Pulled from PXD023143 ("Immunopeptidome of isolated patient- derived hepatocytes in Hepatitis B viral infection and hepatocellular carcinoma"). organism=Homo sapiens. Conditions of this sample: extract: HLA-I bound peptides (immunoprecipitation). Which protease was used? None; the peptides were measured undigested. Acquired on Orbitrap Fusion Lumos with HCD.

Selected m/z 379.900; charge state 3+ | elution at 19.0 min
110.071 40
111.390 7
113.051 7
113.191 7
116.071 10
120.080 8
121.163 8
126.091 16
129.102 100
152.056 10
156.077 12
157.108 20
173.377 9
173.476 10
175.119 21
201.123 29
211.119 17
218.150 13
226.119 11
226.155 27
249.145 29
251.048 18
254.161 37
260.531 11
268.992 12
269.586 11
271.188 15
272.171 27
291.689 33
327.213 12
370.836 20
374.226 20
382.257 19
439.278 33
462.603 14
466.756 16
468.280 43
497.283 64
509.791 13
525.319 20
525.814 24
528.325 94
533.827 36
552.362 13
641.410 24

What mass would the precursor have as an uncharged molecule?
A neutral mass of 1136.678 Da follows from (m/z − 1.00728) × 3.

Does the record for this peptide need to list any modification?
No modifications to list.

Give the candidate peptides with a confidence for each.
RPKDIGRPKA, very strong, 99%

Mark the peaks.
  201.123 y2-NH3
  218.150 y2
  249.145 b4 2+
  254.161 b2
  327.213 int(IGR)
  374.226 precursor-NH3 3+
  382.257 b3
  439.278 int(GRPK)
  497.283 b4
  528.325 y5
  641.410 y6

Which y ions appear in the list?
y2, y5 and y6.

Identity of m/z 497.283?
The identity of the m/z 497.283 peak is b4: the first 4 residues (RPKD), charge 1+.